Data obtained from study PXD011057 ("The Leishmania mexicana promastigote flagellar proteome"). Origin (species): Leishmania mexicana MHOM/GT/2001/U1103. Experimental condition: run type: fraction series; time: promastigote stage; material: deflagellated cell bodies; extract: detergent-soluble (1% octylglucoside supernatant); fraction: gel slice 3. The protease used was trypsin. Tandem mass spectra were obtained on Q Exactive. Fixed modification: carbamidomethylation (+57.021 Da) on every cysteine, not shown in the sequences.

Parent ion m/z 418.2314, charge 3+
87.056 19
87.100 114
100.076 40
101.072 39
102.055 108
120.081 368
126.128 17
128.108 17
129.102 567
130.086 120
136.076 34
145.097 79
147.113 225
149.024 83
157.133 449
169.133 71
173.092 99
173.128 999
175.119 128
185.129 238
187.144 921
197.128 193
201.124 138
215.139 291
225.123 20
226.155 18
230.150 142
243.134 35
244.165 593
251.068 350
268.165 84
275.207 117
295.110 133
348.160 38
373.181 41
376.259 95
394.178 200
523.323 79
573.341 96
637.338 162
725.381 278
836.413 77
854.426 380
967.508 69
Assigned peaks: 147.113 -> y1, 275.207 -> y2, 376.259 -> y3, 523.323 -> y4, 725.381 -> y6, 854.426 -> y7, 967.508 -> y8, 185.129 -> b2, 129.102 -> y1-H2O, 130.086 -> y1-NH3, 836.413 -> y7-H2O, 268.165 -> b3-H2O, 157.133 -> a2, 102.055 -> imm. E, 120.081 -> imm. F
Potential peptides:
#1 LATLESDFTKK | 99%
Modified residues: none
Molecular formula: C56H93N13O19
Calculated mass: 1251.6711 Da
Mass error: +1.0 ppm
Explained intensity: 39%
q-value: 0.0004
Source protein: oligopeptidase A (LMXM_02_0740, E9AJN6)
Position in protein: 162-172
Taxon: Leishmania mexicana
Observed mass: 1251.672 Da
Stretches of unproven order: L1-A2, S6-D7